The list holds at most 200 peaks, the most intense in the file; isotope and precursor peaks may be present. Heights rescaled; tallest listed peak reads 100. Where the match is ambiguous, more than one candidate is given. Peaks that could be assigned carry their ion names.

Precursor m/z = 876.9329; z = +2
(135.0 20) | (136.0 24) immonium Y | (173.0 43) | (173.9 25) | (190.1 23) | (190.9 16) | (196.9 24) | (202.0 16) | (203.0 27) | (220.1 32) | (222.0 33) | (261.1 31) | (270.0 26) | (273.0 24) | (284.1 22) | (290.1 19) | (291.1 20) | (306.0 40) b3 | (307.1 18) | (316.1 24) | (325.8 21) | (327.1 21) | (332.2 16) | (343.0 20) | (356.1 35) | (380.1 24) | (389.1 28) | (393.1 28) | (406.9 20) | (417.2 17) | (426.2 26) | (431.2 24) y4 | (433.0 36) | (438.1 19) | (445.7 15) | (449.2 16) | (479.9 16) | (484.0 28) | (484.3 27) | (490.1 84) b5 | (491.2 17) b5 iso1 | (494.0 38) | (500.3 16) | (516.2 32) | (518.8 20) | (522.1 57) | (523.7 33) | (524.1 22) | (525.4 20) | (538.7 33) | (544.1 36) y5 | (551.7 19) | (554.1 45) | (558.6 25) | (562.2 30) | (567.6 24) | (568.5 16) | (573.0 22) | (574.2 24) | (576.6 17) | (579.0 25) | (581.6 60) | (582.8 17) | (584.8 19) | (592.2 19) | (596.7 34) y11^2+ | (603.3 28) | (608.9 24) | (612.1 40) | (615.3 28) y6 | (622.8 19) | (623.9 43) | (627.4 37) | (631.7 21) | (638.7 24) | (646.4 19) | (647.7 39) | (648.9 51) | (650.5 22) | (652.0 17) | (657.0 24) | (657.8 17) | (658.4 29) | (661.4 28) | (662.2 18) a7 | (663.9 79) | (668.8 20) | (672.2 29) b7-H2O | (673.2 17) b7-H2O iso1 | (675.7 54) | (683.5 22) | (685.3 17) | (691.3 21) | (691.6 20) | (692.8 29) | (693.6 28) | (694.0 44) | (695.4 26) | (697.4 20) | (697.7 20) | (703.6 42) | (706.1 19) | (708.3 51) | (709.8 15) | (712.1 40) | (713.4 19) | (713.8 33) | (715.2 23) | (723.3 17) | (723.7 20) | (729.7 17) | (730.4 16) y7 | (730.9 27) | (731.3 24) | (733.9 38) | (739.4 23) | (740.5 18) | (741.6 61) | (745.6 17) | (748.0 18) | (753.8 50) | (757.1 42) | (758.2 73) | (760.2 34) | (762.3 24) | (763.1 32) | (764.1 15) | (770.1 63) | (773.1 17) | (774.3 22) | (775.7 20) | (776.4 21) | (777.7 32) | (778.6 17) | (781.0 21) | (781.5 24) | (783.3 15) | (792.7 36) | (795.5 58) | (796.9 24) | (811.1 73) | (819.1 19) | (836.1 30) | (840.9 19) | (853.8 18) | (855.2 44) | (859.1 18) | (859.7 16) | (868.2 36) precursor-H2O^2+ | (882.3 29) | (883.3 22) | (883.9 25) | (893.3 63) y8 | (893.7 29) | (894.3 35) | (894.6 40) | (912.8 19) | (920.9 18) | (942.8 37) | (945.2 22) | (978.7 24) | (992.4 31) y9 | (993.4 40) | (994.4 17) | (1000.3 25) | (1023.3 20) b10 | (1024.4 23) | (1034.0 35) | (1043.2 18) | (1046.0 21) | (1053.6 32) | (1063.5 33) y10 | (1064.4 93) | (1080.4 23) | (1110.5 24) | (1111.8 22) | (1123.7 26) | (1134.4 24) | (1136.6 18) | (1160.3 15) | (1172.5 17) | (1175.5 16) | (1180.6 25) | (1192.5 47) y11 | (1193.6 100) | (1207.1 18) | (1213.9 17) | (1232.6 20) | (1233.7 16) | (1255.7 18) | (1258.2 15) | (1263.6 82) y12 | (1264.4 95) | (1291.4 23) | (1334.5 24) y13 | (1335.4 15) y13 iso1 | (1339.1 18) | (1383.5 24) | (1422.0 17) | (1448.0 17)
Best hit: TGM[Oxidation]LAAEAVYDALQAGR, 99%
PTMs: oxidation on M3
Matched intensity: 13%
Bonds covered: 11 of 16
From protein: Electron transfer flavoprotein-ubiquinone oxidoreductase (fixC, Q0KC07)
Organism: Cupriavidus necator
Residues whose order the peaks leave open: T1-M3, Q14-R17

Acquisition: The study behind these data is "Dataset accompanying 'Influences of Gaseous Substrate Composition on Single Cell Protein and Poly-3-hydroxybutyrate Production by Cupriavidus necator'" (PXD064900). Source organism: Cupriavidus necator H16. Conditions of this sample: strain: H16 (ATCC 17699); material: cell pellet; medium: defined minimal medium DSM 55 modified. The peptides come from proteins digested with trypsin. Recorded on Orbitrap Fusion Lumos. Fragment tolerance: 0.5 m/z.